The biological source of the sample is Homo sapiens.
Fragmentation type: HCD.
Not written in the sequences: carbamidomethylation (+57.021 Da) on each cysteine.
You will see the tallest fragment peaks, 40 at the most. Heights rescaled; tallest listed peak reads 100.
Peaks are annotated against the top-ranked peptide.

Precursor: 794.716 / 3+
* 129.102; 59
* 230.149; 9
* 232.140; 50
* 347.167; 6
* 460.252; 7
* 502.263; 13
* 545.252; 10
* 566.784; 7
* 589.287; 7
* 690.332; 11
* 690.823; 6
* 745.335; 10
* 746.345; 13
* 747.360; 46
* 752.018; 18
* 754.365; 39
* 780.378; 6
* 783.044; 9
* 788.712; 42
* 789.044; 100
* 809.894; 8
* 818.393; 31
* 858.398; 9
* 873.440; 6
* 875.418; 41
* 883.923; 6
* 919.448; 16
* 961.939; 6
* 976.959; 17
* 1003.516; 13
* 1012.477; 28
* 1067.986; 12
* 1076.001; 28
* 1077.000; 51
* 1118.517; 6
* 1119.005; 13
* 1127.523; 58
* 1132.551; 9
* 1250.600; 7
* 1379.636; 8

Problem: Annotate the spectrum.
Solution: 230.149 -> b2, 232.140 -> y2, 347.167 -> y3, 460.252 -> y4, 502.263 -> y9++, 545.252 -> b5, 566.784 -> y10++, 589.287 -> y5, 690.332 -> y6, 745.335 -> b7, 746.345 -> y13-H2O++, 747.360 -> y7, 752.018 -> y20+++, 754.365 -> b13++, 788.712 -> p-H2O+++, 789.044 -> p-NH3+++, 818.393 -> b14++, 858.398 -> y8-NH3, 873.440 -> b8, 875.418 -> y8, 883.923 -> y15++, 919.448 -> y16++, 961.939 -> b17++, 976.959 -> y17++, 1003.516 -> y9, 1012.477 -> y18++, 1067.986 -> y19-H2O++, 1076.001 -> b19++, 1077.000 -> y19++, 1118.517 -> y20-H2O++, 1119.005 -> y20-NH3++, 1127.523 -> y20++, 1132.551 -> y10, 1250.600 -> b11, 1379.636 -> b12

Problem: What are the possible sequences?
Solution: {"KTEADAEKTFEEKQGTEIDGR": 0.99}